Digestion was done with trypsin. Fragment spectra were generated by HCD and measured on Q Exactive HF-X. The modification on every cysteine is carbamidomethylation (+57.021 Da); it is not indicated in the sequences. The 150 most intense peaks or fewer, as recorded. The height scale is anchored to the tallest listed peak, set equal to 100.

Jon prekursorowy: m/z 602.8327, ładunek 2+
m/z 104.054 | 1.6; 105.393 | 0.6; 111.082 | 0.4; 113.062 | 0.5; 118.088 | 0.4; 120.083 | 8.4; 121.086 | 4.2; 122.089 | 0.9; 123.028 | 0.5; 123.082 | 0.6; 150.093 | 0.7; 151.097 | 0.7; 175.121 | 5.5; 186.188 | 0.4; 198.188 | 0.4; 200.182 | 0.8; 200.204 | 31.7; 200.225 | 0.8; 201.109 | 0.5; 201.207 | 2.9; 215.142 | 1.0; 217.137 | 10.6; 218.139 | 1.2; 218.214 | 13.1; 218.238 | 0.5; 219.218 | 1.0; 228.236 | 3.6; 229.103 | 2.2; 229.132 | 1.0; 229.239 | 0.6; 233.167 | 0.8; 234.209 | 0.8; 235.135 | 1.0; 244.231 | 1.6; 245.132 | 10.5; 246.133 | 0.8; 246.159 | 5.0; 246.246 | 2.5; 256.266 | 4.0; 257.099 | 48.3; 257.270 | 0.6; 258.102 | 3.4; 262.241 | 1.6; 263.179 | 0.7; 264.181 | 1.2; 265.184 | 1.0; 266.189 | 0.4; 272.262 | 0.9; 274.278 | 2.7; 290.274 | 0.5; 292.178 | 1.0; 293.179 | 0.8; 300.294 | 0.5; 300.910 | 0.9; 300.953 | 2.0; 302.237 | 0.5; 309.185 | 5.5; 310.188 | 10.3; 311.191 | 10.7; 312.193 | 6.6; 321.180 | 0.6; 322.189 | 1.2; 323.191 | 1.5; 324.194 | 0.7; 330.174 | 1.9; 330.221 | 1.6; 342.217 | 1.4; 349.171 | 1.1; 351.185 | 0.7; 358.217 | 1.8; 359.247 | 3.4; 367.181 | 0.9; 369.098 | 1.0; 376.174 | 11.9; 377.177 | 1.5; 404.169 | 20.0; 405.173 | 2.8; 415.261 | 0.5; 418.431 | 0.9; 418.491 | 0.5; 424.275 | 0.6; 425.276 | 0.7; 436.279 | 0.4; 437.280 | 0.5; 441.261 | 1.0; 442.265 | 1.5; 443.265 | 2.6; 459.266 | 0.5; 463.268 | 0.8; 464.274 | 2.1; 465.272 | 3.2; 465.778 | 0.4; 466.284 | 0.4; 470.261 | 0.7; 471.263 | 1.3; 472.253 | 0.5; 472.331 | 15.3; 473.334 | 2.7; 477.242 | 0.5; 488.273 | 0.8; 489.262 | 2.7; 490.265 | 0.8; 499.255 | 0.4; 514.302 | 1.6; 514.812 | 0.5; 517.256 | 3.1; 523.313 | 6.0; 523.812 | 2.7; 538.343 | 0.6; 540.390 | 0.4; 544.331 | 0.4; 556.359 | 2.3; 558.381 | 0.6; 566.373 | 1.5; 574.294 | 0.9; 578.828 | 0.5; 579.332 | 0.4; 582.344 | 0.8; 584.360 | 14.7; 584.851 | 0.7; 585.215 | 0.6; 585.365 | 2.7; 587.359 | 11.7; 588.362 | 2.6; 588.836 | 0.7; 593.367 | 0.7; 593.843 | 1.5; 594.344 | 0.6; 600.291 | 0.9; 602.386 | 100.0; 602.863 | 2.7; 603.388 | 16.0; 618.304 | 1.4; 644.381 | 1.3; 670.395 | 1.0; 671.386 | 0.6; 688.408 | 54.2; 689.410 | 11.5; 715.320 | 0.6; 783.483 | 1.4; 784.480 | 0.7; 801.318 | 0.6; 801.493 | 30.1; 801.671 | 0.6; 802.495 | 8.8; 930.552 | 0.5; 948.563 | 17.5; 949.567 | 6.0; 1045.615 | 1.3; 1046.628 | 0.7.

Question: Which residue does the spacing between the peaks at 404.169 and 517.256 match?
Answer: That is a gap of 113.087, so it matches leucine or isoleucine (L/I) (residue mass 113.084).

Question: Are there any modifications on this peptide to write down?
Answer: Yes, the peptide bears formylation on the N-terminus.

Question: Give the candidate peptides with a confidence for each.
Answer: [+27.9949]-MPFITDILAR (90%)

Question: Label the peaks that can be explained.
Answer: 104.054 [Imm-M], 120.083 [Imm-F], 175.121 [y(1)], 215.142 [internal IT], 217.137 [internal PF-28], 218.139 [internal PF-28 M+1], 229.103 [a(2)], 229.132 [y(2)-17], 245.132 [internal PF], 246.133 [internal PF M+1], 246.159 [y(2)], 257.099 [b(2)], 258.102 [b(2) M+1], 342.217 [y(3)-17], 358.217 [internal PFI], 359.247 [y(3)], 376.174 [a(3)], 377.177 [a(3) M+1], 404.169 [b(3)], 405.173 [b(3) M+1], 459.266 [internal PFIT], 472.331 [y(4)], 473.334 [y(4) M+1], 477.242 [internal FITD], 489.262 [a(4)], 490.265 [a(4) M+1], 514.302 [y(9)-18(2+)], 517.256 [b(4)], 523.313 [y(9)(2+)], 523.812 [y(9)(2+) M+1], 574.294 [internal PFITD], 587.359 [y(5)], 588.362 [y(5) M+1], 600.291 [b(5)-18], 618.304 [b(5)], 670.395 [y(6)-18], 671.386 [y(6)-17], 688.408 [y(6)], 689.410 [y(6) M+1], 715.320 [b(6)-18], 783.483 [y(7)-18], 784.480 [y(7)-18 M+1], 801.493 [y(7)], 802.495 [y(7) M+1], 930.552 [y(8)-18], 948.563 [y(8)], 949.567 [y(8) M+1], 1045.615 [y(9)], 1046.628 [y(9) M+1]

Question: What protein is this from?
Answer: Enolase (eno, A0A2R7ZY60, Carnobacterium divergens), residues 1 to 10 (other genes whose proteins hold it: 1).

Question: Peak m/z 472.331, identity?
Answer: Peak at m/z 472.331, assigned y(4): the last 4 residues (ILAR), charge 1+.